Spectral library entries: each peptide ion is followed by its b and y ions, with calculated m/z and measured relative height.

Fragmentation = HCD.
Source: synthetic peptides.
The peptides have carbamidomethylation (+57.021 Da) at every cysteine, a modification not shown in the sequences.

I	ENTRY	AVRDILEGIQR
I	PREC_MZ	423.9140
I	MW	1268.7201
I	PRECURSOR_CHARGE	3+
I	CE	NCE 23
          m/z INTENSITY (%)         label
=========================================
      171.113             5            b2
      175.119            14            y1
      208.634             5          y3++
      221.624             4          b4++
      237.145             4          y4++
      278.166             6          b5++
      303.178            26            y2
      334.708             8          b6++
      358.208             4          y6++
      399.229             5          b7++
      416.262            11            y3
      442.241            12            b4
      473.283            98            y4
      550.315             5          y9++
      555.325            85            b5
      602.326           100            y5
      668.409            55            b6
      715.410             4            y6
      797.452            10            b7
      854.473            11            b8

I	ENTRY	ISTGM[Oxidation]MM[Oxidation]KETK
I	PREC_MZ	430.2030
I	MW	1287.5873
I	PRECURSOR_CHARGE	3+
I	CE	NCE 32
          m/z INTENSITY (%)         label
=========================================
      147.113            54            y1
      201.123            27            b2
      248.160           100            y2
      359.193            14            b4
      377.203            14            y3
      465.708             9          y7++
      494.219            56          y8++
      505.298            23            y4
      544.743            36          y9++
      588.259            49         y10++
      652.333            19            y5
      783.374            33            y6
      930.409             7            y7
      987.431            21            y8

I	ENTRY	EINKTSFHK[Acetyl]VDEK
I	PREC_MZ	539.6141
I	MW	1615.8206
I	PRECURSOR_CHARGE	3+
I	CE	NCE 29
          m/z INTENSITY (%)         label
=========================================
      147.113            40            y1
      243.134             6            b2
      276.155            95            y2
      391.182             6            y3
      399.211            17          y6++
      472.745             7          y7++
      490.251            23            y4
      564.296            10          b9++
      566.785            32          y9++
      630.833            32         y10++
      660.356            37            y5
      671.344           100         b11++
      687.854            76         y11++
      735.865            19         b12++
      744.396            17         y12++
      797.415             8            y6
     1031.516             6            y8

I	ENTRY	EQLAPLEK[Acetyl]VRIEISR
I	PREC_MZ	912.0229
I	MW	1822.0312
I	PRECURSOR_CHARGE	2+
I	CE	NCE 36
          m/z INTENSITY (%)         label
=========================================
      175.119            51            y1
      258.108           100            b2
      262.151             7            y2
      371.193            42            b3
      375.235            35            y3
      504.278            10            y4
      521.822            13          y8++
      617.362            10            y5
      691.412            52         y11++
      726.930            25         y12++
      783.472            24         y13++
      847.502            40         y14++
     1042.637             8            y8
     1381.816            12           y11

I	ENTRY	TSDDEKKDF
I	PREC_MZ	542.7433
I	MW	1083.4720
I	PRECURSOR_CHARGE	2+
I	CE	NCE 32
          m/z INTENSITY (%)         label
=========================================
      166.086            25            y1
      189.087            55            b2
      281.113            22            y2
      304.114            12            b3
      333.676             4          y5++
      391.190            17          y6++
      409.208            27            y3
      419.141             9            b4
      448.703            41          y7++
      460.204            28          b8++
      492.219           100          y8++
      537.303            27            y4
      548.183             8            b5
      666.346            14            y5
      781.373            28            y6
      804.373             8            b7
      896.400            59            y7
      919.400            11            b8
      983.432            22            y8

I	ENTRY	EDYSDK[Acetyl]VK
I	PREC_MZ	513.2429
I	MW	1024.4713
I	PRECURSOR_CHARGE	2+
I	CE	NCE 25
          m/z INTENSITY (%)         label
=========================================
      147.113            22            y1
      245.077            18            b2
      246.181            19            y2
      309.676             2          y5++
      391.208            33          y6++
      408.140             2            b3
      416.287            23            y3
      448.722             1          y7++
      531.314            55            y4
      618.346           100            y5
      781.409            39            y6
      896.436             6            y7

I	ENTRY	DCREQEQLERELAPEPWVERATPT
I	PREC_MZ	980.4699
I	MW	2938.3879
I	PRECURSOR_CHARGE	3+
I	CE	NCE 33
          m/z INTENSITY (%)         label
=========================================
      217.118            67            y2
      276.065             8            b2
      432.166            17            b3
      528.777            25          y9++
      545.304            25            y5
      561.209            17            b4
      672.802            33         b10++
      737.323            17         b11++
      773.415            17            y7
      793.865            25         b12++
      818.310            25            b6
      829.384            50         b13++
      876.457            42         y15++
      959.495             8            y8
      997.521             8         y17++
     1056.547           100            y9
     1059.452            17            b8
     1061.550            33         y18++
     1083.997            25         b17++
     1133.531            17         b18++
     1188.495             8            b9
     1190.101            25         y20++
     1198.053             8         b19++
     1254.622            25         y21++
     1282.643            42           y11
     1353.680            17           y12

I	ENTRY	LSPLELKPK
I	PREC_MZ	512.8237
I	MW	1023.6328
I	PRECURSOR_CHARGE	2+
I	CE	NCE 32
          m/z INTENSITY (%)         label
=========================================
      147.113             5            y1
      201.123            13            b2
      244.166             8            y2
      364.239             1          y6++
      372.261             3            y3
      412.766           100          y7++
      456.282            13          y8++
      485.345             6            y4
      540.303             1            b5
      614.387            20            y5
      727.471            14            y6
      824.524            19            y7